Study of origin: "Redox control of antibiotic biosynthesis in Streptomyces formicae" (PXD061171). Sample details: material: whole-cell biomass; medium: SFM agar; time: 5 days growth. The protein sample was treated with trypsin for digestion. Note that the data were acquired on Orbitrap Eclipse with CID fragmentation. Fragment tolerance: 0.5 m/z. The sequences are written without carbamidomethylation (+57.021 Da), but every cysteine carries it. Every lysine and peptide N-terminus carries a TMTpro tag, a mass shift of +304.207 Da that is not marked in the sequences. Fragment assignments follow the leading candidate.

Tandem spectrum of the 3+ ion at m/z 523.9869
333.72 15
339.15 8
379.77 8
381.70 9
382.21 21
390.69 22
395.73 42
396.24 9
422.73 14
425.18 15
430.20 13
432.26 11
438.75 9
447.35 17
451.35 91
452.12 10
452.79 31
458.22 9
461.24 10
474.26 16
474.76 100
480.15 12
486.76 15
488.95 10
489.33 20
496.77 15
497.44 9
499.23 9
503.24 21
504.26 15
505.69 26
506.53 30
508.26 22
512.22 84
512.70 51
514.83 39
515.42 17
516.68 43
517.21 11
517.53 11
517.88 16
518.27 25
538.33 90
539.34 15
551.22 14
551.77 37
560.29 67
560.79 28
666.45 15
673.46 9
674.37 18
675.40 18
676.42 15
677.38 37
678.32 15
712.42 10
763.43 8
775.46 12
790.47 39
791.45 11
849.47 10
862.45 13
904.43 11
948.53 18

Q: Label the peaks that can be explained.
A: y1 at 451.35 | y2 at 538.33 | b8^2 at 560.29 | b7^2 at 516.68 | b5^2 at 395.73 | b5 at 790.47 | b4 at 677.38 | b6^2 at 452.79 | y4^2 at 390.69 | y5^2 at 447.35 | b4 iso1 at 678.32 | y3 at 666.45 | y2 iso1 at 539.34 | b5 iso1 at 791.45 | b6 at 904.43 | b4^2 at 339.15 | y4-NH3 at 763.43

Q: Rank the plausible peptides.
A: ITSALNQSK (99%)

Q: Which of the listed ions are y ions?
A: y1, y2, y3, y4 and y5.

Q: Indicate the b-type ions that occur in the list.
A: b4, b5, b6, b7 and b8.

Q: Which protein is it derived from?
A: Protein RecA (recA, A0ABY3WGF8), residues 178 to 186.

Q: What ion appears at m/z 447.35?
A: The ion y5^2 gives the peak at m/z 447.35; it corresponds to the last 5 residues (LNQSK), charge 2+.